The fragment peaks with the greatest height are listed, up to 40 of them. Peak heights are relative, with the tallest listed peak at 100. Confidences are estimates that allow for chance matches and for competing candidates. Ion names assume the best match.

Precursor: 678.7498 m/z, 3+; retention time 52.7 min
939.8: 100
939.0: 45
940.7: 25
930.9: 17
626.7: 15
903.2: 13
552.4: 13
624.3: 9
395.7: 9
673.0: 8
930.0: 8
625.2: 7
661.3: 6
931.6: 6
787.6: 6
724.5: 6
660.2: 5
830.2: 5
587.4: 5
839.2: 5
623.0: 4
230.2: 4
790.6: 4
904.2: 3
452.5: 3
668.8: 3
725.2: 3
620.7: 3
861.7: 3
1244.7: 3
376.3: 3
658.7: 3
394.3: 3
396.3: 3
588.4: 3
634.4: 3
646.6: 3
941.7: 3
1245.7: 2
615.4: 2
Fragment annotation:
  376.3 y1
  394.3 b3²⁺
  395.7 y3²⁺
  552.4 y6²⁺
  587.4 b1
  615.4 y8-H2O²⁺
  623.0 b8²⁺
  624.3 y8²⁺
  673.0 p-H2O³⁺
  724.5 y10²⁺
  787.6 b3
  790.6 y3
  830.2 b10²⁺
  1244.7 b8
  1245.7 b8 iso1
Proposed peptide: (+229.16)-K(+229.16)AEGSPSEGK(+229.16)K(+229.16) 99%
Modifications: a TMT 6/10/11-plex tag on the N-terminus, a TMT 6/10/11-plex tag on K1, a TMT 6/10/11-plex tag on K10 and a TMT 6/10/11-plex tag on K11; Theoretical neutral mass: 2033.2292 Da; Precursor error: -0.8 ppm; Bonds covered: 5 of 10; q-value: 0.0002; From protein: Ribosome-binding protein 1 (RRBP1, Q9P2E9); Protein positions: 569-579; Species: Homo sapiens; Neutral mass: 2033.228 Da

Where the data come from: Sample source (organism): Homo sapiens. Proximity-labeling proteomics compared the interaction partners of the closely related G protein subunits Gαi1 and Gαi2 to explain why Gαi1 engages targets such as PDZ-RhoGEF more strongly. Labeled proteins were digested on bead, multiplexed with TMT 11-plex and fractionated, so each run mixes all conditions. Digest: trypsin. Fragment spectra were generated by CID and measured on Orbitrap Fusion. Fragment masses are of low resolution, good to about 0.5 m/z.